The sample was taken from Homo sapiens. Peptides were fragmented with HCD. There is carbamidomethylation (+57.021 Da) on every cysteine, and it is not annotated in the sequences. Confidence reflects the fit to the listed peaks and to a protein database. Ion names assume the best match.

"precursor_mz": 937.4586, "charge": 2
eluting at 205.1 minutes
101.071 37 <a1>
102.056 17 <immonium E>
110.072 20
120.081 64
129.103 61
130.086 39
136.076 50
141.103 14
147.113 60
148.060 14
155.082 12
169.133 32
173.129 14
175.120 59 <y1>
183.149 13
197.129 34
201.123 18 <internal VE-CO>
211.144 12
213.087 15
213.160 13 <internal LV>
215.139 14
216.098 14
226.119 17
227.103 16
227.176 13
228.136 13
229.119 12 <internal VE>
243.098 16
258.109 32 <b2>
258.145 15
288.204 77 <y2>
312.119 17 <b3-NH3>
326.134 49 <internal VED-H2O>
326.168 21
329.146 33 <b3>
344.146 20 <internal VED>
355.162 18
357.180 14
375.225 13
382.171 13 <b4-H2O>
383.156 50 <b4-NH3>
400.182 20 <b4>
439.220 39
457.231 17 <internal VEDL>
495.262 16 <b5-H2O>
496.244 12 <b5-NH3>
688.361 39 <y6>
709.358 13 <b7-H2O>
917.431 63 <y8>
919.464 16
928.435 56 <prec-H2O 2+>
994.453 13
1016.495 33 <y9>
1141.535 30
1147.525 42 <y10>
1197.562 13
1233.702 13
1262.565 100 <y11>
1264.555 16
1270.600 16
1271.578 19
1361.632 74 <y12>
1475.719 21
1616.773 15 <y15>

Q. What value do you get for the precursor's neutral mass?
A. Subtract 1.00728 from the m/z and multiply the result by 2: 1872.903 Da.

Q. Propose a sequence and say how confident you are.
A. QEAALVDMVNDGVEDLR
Match probability: 99%
Next best: none close

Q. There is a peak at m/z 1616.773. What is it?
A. Assignment for m/z 1616.773: y15, i.e. the last 15 residues (AALVDMVNDGVEDLR), charge 1+.

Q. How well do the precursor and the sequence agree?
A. The deviation from the calculated m/z of 937.4516 is +7.4 ppm.